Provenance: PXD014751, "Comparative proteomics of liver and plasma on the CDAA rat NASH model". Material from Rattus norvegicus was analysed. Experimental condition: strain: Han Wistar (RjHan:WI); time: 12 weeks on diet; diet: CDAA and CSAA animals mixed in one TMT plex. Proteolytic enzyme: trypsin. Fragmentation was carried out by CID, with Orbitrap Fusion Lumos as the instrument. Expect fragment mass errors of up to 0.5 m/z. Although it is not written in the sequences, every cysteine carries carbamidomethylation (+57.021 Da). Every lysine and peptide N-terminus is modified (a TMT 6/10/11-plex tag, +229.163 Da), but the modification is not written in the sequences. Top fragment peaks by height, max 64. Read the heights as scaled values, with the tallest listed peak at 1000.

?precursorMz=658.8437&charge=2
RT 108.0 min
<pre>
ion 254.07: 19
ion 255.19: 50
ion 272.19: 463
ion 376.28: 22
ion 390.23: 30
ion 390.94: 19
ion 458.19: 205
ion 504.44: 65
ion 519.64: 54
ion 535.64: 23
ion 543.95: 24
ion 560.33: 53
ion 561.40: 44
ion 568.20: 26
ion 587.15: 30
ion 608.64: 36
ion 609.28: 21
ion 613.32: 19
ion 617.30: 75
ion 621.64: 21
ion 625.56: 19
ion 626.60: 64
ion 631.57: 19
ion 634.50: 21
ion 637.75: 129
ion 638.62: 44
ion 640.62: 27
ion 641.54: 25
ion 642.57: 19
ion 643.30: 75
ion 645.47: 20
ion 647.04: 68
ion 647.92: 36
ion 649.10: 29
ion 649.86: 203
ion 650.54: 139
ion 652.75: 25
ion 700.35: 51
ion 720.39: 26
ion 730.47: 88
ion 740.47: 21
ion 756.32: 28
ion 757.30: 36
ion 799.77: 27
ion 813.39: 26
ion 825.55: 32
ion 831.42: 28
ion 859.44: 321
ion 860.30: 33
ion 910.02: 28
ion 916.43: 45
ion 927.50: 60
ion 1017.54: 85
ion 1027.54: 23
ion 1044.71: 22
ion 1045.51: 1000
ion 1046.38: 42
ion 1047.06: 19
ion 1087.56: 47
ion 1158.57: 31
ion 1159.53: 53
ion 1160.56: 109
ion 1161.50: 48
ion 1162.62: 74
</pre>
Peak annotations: 272.19 is y2 +PR, 458.19 is y4 +GE, 700.35 is y6 +LE, 813.39 is y7 +I, 927.50 is y8 +N, 390.23 is b1 +C, 617.30 is b3 +NI, 730.47 is b4 +L, 859.44 is b5 +E, 916.43 is b6 +G, 1045.51 is b7 +E, 255.19 is y2-NH3, 1027.54 is b7-H2O, 831.42 is a5, 1017.54 is a7, 649.86 is parent-H2O^2+, 650.54 is parent-NH3^2+, 860.30 is b5 isotope, 1046.38 is b7 isotope
Leading candidate: CNILEGEPR
Confidence in the match: confident, 99%
Molecular formula: C52[13C]4H94N15[15N]O18S; Monoisotopic mass: 1315.6757 Da; Precursor mass error: -2.2 ppm; Protein: Receptor protein-tyrosine kinase (Egfr, A0ABK0LZB0); Taxon: Rattus norvegicus; Measured neutral mass: 1315.673 Da; Stretches of unproven order: P8-R9